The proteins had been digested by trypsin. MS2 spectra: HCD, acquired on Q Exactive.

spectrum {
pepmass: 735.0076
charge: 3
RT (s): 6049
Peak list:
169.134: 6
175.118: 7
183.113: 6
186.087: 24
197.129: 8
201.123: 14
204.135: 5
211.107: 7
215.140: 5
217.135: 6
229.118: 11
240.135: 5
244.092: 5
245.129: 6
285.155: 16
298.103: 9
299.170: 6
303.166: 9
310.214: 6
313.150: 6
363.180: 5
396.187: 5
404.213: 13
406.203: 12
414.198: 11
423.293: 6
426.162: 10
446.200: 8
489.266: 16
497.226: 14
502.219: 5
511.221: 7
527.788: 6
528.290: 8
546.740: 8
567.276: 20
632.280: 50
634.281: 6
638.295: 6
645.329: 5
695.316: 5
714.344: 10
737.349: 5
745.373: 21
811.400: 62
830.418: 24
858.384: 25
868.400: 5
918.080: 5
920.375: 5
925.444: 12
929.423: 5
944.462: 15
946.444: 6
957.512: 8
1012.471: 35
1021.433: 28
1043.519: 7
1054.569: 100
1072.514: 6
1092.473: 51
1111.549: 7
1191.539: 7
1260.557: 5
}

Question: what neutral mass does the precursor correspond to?
With 1.00728 as the proton mass, (m/z − 1.00728) × 3 = 2202.001 Da.

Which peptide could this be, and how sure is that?
ATAADHAGYYAVSNPFYGAEK, probability 0.99

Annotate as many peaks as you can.
811.400	y7
1092.473	b11
1012.471	y9
1021.433	b10
858.384	b9
567.276	y5
404.213	y4
925.444	y8
406.203	y7++
714.344	y6
446.200	int(SNPF)
546.740	b11++
511.221	b10++
1191.539	b12
1111.549	y10
638.295	b7
502.219	b10-H2O++
695.316	b8
1260.557	b13-H2O

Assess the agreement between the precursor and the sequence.
Referenced to the computed m/z of 735.0079, the error is -0.4 ppm.

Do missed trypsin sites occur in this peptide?
No missed cleavages.

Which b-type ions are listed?
b7, b8, b9, b10, b11 and b12.